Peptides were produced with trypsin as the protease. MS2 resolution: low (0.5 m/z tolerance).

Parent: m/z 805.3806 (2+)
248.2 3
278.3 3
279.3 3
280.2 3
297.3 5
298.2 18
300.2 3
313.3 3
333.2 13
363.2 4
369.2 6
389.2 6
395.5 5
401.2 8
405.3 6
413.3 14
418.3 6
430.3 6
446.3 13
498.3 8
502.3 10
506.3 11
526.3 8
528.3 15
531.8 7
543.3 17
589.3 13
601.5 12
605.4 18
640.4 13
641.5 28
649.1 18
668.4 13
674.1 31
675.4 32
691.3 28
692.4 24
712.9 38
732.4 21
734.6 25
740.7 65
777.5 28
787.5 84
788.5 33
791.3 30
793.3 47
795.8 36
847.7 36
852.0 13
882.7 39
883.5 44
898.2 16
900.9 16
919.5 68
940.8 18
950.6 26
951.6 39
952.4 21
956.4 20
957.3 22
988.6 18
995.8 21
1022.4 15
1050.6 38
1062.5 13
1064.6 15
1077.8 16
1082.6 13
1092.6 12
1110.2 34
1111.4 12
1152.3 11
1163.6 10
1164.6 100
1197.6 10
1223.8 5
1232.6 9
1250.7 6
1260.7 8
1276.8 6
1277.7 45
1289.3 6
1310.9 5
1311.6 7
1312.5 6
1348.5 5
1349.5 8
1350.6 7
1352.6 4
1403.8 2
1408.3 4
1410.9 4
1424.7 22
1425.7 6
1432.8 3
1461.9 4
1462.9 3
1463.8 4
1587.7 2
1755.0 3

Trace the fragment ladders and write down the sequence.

Precursor at m/z 805.3806 and 2+, hence neutral mass 1608.747 Da.

y series, C-terminal residue first, counted from water plus a proton (19.018):
y(n) 298.2: +279.2 = a stretch of undetermined residues
y(n) 413.3: +115.1 = D
y(n) 528.3: +115.0 = D
y(n) 641.5: +113.2 = L/I
y(n) 919.5: +278.0 = possibly D + Y, or F + M, or M + M(+15.99) (order not shown)
y(n) 1050.6: +131.1 = M
y(n) 1164.6: +114.0 = N
y(n) 1277.7: +113.1 = L/I
y(n) 1424.7: +147.0 = F
Difference between MH+ and the last y ion: 185.1 = possibly A + N, or G + K/Q (order not shown)

b ladder (N-terminus first), start = proton (1.007):
b(n) 333.2: +332.2 = a stretch of undetermined residues
b(n) 446.3: +113.1 = L/I
b(n) 691.3: +245.0 = possibly M + N (order not shown)
b(n) 1082.6: +391.3 = a stretch of undetermined residues
b(n) 1197.6: +115.0 = D
b(n) 1425.7: +228.1 = possibly D + L/I, or E + V, or M + P, or N + N (order not shown)
Delta mass, final b ion to full peptide (MH+ minus water): 166.0 = a stretch of undetermined residues

Across the two ladders, b 1425.7 to the complement of y 298.2: 113.1 = L/I

Combined: (185.1 Da)FLNM(278.0 Da)LDDL(166.0 Da). These steps give only the mass of each gap. Read L as L or I.

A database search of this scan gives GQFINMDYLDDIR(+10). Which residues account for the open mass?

GQ accounts for the 185.1 gap (calc. 185.080).
DY accounts for the 278.0 gap (calc. 278.090).
R(+10) accounts for the 166.0 gap (calc. 166.109).
Peptide mass: 1608.748 Da (calculated).

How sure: 0.99
Interpreted peaks: 280.2 is y2-H2O, 298.2 is y2, 333.2 is b3, 413.3 is y3, 418.3 is a4, 446.3 is b4, 528.3 is y4, 543.3 is b5-NH3, 641.5 is y5, 691.3 is b6, 712.9 is y11++, 787.5 is y6-NH3, 788.5 is y6-NH3 isotope, 919.5 is y7, 1050.6 is y8, 1064.6 is b9-H2O, 1082.6 is b9, 1164.6 is y9, 1197.6 is b10, 1260.7 is y10-NH3, 1277.7 is y10, 1424.7 is y11, 1425.7 is b12